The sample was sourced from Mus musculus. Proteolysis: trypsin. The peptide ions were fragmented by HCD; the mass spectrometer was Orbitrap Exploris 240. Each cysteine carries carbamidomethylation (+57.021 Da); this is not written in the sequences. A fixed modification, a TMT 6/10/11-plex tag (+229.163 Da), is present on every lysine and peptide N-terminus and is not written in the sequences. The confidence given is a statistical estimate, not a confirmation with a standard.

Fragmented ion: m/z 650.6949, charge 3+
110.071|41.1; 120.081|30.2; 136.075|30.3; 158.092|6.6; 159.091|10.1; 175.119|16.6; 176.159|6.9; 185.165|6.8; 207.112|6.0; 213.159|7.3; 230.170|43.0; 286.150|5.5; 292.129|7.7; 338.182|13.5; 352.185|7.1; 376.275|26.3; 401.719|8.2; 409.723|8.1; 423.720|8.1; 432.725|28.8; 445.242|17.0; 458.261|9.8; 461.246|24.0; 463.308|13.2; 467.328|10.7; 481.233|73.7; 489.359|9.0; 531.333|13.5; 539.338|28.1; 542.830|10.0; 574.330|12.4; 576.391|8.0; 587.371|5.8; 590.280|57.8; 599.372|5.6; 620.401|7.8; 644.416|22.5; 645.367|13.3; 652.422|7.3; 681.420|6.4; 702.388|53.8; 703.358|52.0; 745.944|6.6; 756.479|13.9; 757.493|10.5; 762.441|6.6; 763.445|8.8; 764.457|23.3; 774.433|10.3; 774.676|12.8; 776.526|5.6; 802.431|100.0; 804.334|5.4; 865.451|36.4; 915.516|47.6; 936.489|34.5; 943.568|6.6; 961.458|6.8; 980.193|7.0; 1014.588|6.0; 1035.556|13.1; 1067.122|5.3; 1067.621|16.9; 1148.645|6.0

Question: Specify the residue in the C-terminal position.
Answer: Arginine [R].

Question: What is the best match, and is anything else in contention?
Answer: MNDIVLVAYGALGTQR
Probability correct: 99%
Alternative assignments: none found

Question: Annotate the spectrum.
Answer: 136.075 imm(Y) | 158.092 y1-NH3 | 175.119 y1 | 185.165 int IV-CO | 213.159 int IV | 230.170 tag ion | 286.150 y2-NH3 | 292.129 int AYG | 461.246 y4 | 574.330 y5 | 590.280 b3 | 645.367 y6 | 702.388 y7 | 703.358 b4 | 774.433 a5 | 802.431 b5 | 865.451 y8 | 915.516 b6 | 936.489 y9 | 1014.588 b7 | 1035.556 y10 | 1148.645 y11
Probable second peptide in the scan: TTVLLADMNDFGTVNEIYK (4+, m/z 651.35): 376.275 y1 | 531.333 b3 | 539.338 y2 | 644.416 b4 | 652.422 y3 | 943.568 b7